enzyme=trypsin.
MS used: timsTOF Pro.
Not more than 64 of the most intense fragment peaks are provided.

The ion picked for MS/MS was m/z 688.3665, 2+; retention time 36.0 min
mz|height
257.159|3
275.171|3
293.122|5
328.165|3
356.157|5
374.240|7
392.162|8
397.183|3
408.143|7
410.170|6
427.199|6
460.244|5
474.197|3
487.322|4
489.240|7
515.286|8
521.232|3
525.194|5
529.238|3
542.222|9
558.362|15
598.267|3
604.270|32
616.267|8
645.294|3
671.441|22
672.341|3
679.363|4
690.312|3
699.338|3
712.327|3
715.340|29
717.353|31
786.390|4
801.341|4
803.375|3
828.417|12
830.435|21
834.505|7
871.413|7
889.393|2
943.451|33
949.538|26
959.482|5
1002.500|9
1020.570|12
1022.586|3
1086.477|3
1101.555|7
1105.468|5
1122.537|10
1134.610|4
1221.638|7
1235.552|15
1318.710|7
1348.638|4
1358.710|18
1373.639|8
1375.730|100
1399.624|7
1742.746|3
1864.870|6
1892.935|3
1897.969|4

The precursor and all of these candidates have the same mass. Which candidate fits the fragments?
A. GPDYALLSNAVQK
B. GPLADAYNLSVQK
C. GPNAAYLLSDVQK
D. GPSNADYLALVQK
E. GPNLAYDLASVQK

Answer: D, GPSNADYLALVQK. Compare the matched b and y ions: 6 for A, 6 for B, 6 for C, 17 for D and 6 for E.

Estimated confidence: very strong
Fragment annotation: 257.159 (y_2-H2O), 275.171 (y_2), 356.157 (b_4), 374.240 (y_3), 410.170 (b_5-NH3), 427.199 (b_5), 487.322 (y_4), 525.194 (b_6-NH3), 542.222 (b_6), 558.362 (y_5), 671.441 (y_6), 679.363 (prec-H2O++), 801.341 (b_8-NH3), 834.505 (y_7), 889.393 (b_9), 949.538 (y_8), 1002.500 (b_10), 1020.570 (y_9), 1101.555 (b_11), 1134.610 (y_10), 1221.638 (y_11), 1318.710 (y_12)